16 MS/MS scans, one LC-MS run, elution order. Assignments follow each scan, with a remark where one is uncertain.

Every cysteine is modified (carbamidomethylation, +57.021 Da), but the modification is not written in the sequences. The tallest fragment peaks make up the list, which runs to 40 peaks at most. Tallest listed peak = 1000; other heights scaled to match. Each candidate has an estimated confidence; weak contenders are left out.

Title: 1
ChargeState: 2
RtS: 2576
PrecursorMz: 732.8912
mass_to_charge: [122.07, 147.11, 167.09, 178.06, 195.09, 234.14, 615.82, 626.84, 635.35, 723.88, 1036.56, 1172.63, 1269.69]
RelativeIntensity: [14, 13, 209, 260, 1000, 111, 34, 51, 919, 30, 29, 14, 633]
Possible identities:
1. GHPGAQIRDNALSK selected as M+1: strong, 90%
Calculated mass: 1462.7641 Da | Share of listed intensity explained: 91% | Cleavages seen: 4 of 13
Assigned peaks:
195.09 b2
635.35 y12²⁺
1269.69 y12
167.09 a2
234.14 y2
626.84 y12-NH3²⁺
615.82 b12²⁺
723.88 p-NH3²⁺
1172.63 y11
147.11 y1

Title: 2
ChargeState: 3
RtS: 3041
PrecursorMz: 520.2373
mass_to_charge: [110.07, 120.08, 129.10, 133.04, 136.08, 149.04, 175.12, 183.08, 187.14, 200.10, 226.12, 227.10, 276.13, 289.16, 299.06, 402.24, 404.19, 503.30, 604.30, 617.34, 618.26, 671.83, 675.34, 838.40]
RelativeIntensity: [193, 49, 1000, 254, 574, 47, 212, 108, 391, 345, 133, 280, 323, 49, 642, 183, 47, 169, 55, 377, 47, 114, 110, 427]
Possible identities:
1. TKSGEDYCNTLNR selected as M+1: very strong, 99%
Calculated mass: 1556.6889 Da | Share of listed intensity explained: 30% | Cleavages seen: 6 of 12
Assigned peaks:
136.08 imm. Y
617.34 y5
133.04 imm. C(cam)
175.12 y1
402.24 y3
503.30 y4
289.16 y2
618.26 b6

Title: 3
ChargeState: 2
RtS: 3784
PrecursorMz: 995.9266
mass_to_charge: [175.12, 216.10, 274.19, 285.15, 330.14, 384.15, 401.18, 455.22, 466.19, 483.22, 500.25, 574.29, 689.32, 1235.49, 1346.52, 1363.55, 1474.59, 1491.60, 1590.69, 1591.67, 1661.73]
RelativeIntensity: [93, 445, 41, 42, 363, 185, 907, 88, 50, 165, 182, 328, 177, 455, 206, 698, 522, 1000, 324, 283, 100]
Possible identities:
1. TNNAVQQN[Ammonia-loss]GYNDDGNEVR: very weak, 35%
2. TNNAVQQNGYN[Ammonia-loss]DDGNEVR: very weak, 35%
Positional isomers that this scan does not fully resolve.
Assigned peaks (best match):
1491.60 y13
401.18 b4
1363.55 y12
1474.59 b14
1235.49 y11
216.10 b2
330.14 b3
574.29 y5
1590.69 y14
1346.52 y12-NH3
384.15 b4-NH3
500.25 b5
689.32 y6
483.22 b5-NH3
1661.73 y15
175.12 y1
285.15 internal NAV
274.19 y2

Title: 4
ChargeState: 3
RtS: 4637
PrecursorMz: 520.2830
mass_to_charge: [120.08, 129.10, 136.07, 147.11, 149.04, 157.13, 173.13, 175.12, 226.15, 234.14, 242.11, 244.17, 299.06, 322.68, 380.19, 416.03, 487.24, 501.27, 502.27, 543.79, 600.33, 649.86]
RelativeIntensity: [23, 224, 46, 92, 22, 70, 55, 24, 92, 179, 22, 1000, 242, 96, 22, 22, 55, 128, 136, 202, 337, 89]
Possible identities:
1. ASTVLIVDDQGQRR selected as M+1: very strong, 99%
Calculated mass: 1556.8271 Da | Share of listed intensity explained: 27% | Cleavages seen: 7 of 13
Assigned peaks:
600.33 y10²⁺
543.79 y9²⁺
322.68 y5²⁺
649.86 y11²⁺
487.24 y8²⁺
175.12 y1
380.19 y6²⁺
242.11 b3-H2O

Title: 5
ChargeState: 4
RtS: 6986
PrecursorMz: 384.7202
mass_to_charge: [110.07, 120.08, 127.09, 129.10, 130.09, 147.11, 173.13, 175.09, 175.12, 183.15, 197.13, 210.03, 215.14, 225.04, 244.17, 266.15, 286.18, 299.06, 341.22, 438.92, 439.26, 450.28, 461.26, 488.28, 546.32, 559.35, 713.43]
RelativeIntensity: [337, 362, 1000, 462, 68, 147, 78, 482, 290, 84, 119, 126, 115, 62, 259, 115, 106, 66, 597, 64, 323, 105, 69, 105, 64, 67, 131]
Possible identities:
1. AMQLGLHAPKFPPK selected as M+1: very strong, 99%
Calculated mass: 1533.8490 Da | Share of listed intensity explained: 53% | Cleavages seen: 7 of 13
Assigned peaks:
341.22 y3
175.09 a2
129.10 y1-H2O
120.08 imm. F
110.07 imm. H
244.17 y2
147.11 y1
713.43 y6
488.28 y4
461.26 y8²⁺
130.09 y1-NH3
546.32 y10²⁺

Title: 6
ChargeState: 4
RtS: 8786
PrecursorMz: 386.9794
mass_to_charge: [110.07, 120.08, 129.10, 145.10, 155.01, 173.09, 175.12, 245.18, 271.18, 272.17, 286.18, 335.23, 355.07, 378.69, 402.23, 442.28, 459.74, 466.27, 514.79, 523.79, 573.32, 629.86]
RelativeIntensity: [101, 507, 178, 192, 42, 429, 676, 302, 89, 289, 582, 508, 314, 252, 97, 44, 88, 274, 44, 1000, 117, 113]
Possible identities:
1. TALLVDFDLRRPK selected as M+1: very strong, 99%
Calculated mass: 1542.8882 Da | Share of listed intensity explained: 63% | Cleavages seen: 6 of 12
Assigned peaks:
523.79 y8²⁺
286.18 b3
335.23 y5²⁺
120.08 imm. F
173.09 b2
466.27 y7²⁺
145.10 a2
129.10 y1-H2O
573.32 y9²⁺
629.86 y10²⁺
514.79 y8-H2O²⁺

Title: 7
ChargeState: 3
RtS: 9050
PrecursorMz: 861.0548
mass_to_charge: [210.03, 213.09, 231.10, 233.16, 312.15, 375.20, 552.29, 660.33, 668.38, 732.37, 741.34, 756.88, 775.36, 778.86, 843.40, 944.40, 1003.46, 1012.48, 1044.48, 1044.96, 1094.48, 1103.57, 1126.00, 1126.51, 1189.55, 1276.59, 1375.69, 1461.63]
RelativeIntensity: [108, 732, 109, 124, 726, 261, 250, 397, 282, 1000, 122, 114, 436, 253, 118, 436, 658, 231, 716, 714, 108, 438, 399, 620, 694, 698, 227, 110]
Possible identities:
1. ETVYSLSDEPEHQAFDPIEAM[Oxidation]R selected as M+1: moderate, 75%
2. ETVYSLSDEPEHQAFDPLEAM[Oxidation]R selected as M+1: very weak, 15%
I/L variants: identical fragment masses.
Assigned peaks (best match):
732.37 y6
213.09 b2-H2O
312.15 b3-H2O
1044.48 y18²⁺
1126.51 y19²⁺ 13C
944.40 y16²⁺
1126.00 y19²⁺
668.38 y6-CH4SO
778.86 y13²⁺
843.40 y14²⁺
231.10 b2
1094.48 b19²⁺

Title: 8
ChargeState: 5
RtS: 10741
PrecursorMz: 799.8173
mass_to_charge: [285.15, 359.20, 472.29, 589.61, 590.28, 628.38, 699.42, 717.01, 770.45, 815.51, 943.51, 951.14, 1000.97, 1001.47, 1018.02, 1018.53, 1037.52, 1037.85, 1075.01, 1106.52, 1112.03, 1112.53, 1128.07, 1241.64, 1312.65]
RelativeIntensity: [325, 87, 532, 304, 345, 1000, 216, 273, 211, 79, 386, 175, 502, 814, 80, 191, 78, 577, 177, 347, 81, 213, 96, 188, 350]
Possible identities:
1. FLDETIDDYHHLRDLPAKPGTSQLSPYLAAGVISPR selected as M+2: weak, 60%
Assigned peaks:
628.38 y6
1037.85 b27³⁺ 13C
472.29 y4
699.42 y7
770.45 y8
359.20 y3
1037.52 b27³⁺

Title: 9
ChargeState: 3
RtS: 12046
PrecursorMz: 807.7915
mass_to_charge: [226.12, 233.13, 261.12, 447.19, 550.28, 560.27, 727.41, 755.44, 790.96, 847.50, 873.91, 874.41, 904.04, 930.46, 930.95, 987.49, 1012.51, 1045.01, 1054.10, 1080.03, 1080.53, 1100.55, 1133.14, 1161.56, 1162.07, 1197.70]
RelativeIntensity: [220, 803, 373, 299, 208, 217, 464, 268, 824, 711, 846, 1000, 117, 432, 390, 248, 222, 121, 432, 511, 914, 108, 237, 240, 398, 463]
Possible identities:
1. GVSAGDQLIAGALAPIKAGN[Deamidated]SLQLR: weak, 50%
2. GVSAGDQLIAGALAPIKAGNSLQ[Deamidated]LR: very weak, 30%
Positional isomers that this scan does not fully resolve.
Assigned peaks (best match):
790.96 y16²⁺
847.50 y17²⁺
1197.70 y11
1054.10 y21²⁺
755.44 y15²⁺
1133.14 y23²⁺
226.12 b3-H2O
904.04 y18²⁺

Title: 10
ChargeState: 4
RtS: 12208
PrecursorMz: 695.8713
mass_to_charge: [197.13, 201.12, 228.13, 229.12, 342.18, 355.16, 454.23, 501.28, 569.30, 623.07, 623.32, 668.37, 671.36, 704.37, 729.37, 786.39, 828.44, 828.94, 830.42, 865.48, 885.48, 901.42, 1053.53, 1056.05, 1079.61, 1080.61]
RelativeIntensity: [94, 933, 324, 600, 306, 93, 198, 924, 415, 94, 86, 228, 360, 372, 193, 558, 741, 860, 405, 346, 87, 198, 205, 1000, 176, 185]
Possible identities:
1. VQVNQVPGGMISNLANQLKEQGALNR selected as M+2: weak, 60%
Assigned peaks:
1056.05 y20²⁺
828.94 y15²⁺ 13C
828.44 y15²⁺
569.30 b5
704.37 y20³⁺
671.36 y12²⁺
228.13 b2
342.18 internal QVN
668.37 b6

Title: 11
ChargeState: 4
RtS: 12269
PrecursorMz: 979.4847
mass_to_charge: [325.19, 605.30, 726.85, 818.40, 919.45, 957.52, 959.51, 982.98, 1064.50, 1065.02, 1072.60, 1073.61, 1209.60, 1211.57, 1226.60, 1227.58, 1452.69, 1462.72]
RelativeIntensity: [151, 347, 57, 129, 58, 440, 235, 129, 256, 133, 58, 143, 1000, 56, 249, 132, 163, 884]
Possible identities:
1. GQIEVDEAYRTTVPNIYGAGDVIGWPSLASAAHDQGR selected as M+1: weak, 60%
Assigned peaks:
1209.60 y12
1462.72 b13
605.30 y12²⁺
1064.50 y21²⁺
1226.60 y24²⁺
1452.69 y14
325.19 internal PNI
982.98 y20²⁺
726.85 y14²⁺

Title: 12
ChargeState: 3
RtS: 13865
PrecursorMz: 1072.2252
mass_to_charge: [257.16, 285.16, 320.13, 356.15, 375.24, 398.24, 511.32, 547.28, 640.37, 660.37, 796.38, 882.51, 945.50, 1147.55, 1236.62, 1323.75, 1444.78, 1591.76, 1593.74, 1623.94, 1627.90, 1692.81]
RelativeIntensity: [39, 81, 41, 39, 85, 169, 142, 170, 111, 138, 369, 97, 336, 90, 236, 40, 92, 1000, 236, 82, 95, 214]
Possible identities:
1. GGAVLLEPVMKVEVVTPEEYQGDILGDLSR selected as M+1: strong, 90%
Calculated mass: 3212.6639 Da | Share of listed intensity explained: 80% | Cleavages seen: 12 of 29
Assigned peaks:
1591.76 y14
796.38 y14²⁺
945.50 y9
1236.62 y11
1692.81 y15
547.28 y5
398.24 b5
511.32 b6
660.37 y6
640.37 b7
375.24 y3
285.16 b4
1323.75 b13
257.16 a4

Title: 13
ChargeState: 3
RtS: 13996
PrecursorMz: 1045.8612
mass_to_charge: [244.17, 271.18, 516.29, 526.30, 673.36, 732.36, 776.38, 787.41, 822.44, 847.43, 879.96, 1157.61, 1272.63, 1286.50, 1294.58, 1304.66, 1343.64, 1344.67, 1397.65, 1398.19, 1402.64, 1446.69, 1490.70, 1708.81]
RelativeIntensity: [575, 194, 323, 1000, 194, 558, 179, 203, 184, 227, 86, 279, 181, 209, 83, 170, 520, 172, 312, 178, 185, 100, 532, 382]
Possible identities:
1. KLVEWMTGEEAQKLFADINQEFPANPK selected as M+2: strong, 90%
Calculated mass: 3132.5590 Da | Share of listed intensity explained: 61% | Cleavages seen: 10 of 26
Assigned peaks:
526.30 y5
244.17 y2
1490.70 y13
1343.64 y12
1157.61 y10
787.41 b6
673.36 y6
1402.64 b12
822.44 b14²⁺
1272.63 y11
1344.67 b23-NH3²⁺
1304.66 b22²⁺
1446.69 y25²⁺

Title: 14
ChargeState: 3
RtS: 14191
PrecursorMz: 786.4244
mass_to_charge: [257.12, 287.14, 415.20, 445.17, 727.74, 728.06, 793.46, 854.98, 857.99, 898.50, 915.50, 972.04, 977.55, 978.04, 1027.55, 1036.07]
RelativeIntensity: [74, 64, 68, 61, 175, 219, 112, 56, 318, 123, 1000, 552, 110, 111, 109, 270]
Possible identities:
1. SAQQLN[Deamidated]EQLLGLLRDQFNLR: strong, 90%
Calculated mass: 2356.2499 Da | Share of listed intensity explained: 75% | Cleavages seen: 5 of 19
Assigned peaks:
915.50 y15²⁺
972.04 y16²⁺
857.99 y14²⁺
1036.07 y17²⁺
793.46 y13²⁺
1027.55 y17-NH3²⁺
257.12 internal QQ
415.20 b4
287.14 b3

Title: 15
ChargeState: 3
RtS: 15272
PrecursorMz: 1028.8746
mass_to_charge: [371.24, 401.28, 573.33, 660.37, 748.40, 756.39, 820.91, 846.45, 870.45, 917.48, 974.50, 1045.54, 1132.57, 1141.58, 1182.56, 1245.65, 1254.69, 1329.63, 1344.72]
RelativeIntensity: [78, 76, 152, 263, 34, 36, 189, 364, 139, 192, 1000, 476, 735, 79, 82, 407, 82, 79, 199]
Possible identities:
1. GRVTGVQTADGVLAADEVVLSAGAWSGDLLR selected as M+1: strong, 90%
Calculated mass: 3082.6047 Da | Share of listed intensity explained: 94% | Cleavages seen: 14 of 30
Assigned peaks:
974.50 y9
1132.57 y11
1045.54 y10
1245.65 y12
846.45 y7
660.37 y6
1344.72 y13
917.48 y8
820.91 b17²⁺
573.33 y5
870.45 b18²⁺
1254.69 b13
1141.58 b12
401.28 y3
756.39 b16²⁺

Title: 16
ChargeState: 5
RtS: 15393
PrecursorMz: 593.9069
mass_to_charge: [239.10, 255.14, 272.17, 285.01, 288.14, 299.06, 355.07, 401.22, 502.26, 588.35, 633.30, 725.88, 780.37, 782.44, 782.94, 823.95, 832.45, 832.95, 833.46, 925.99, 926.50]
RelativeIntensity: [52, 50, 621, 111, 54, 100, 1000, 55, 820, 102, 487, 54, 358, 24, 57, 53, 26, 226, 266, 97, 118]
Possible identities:
1. ALLDKHMGDKDLLLTWFGQFMTEPR selected as M+3: strong, 90%
Calculated mass: 2961.4881 Da | Share of listed intensity explained: 68% | Cleavages seen: 9 of 24
Assigned peaks:
502.26 y4
272.17 y2
633.30 y5
780.37 y6
833.46 b15²⁺ 13C
832.95 b15²⁺
925.99 b16²⁺
782.94 b14²⁺ 13C
401.22 y3
725.88 b13²⁺
288.14 internal TW
823.95 b15-H2O²⁺
255.14 y2-NH3
782.44 b14²⁺

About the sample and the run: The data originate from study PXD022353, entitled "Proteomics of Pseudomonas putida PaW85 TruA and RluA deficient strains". In terms of species, the sample is from Pseudomonas putida KT2440. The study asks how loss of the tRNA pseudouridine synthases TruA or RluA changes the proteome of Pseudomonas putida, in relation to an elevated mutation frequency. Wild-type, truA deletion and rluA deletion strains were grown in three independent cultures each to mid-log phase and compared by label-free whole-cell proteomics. The sample: strain: PaW85 (KT2440 isogenic); material: whole cells; genotype: truA deletion; medium: M9 glucose + casamino acids; time: mid-log phase. Digested with trypsin. Source instrument: LTQ Orbitrap XL.